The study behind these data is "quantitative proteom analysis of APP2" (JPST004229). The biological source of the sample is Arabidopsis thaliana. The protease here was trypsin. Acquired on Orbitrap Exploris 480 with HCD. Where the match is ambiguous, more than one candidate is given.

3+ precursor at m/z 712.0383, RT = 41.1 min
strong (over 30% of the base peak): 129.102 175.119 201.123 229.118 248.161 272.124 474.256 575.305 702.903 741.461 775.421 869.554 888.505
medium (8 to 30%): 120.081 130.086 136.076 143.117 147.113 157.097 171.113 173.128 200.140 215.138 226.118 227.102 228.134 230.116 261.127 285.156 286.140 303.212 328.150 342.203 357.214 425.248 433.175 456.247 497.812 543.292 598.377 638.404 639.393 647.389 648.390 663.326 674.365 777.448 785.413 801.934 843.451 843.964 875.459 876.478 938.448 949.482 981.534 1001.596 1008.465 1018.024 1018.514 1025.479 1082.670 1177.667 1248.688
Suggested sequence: VGDIM[Oxidation]TEENKLITVTPETK, probability 0.99
Formula: C91H156N22O34S
Calculated mass: 2133.0875 Da
Explained intensity: 52%
Bond coverage: 12 of 18
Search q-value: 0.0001
Precursor neutral mass: 2133.093 Da
Order not fixed by the main ion series: T6-K10, T13-V14, P16-E17
What each peak is:
129.102	a(2)
130.086	y(1)-NH3
147.113	y(1)
157.097	b(2)
173.128	int TV-CO
201.123	int TV
215.138	int IT
227.102	int PE
229.118	y(4)-NH3++
248.161	y(2)
261.127	int IM[Oxidation]
272.124	b(3)
286.140	int GDI
328.150	int TPE
433.175	int GDIM[Oxidation]
456.247	y(4)-H2O
474.256	y(4)
575.305	y(5)
775.421	y(7)
801.934	y(14)++
843.451	y(15)-CH4SO++
875.459	y(15)++
888.505	y(8)
1001.596	y(9)
1018.024	y(18)++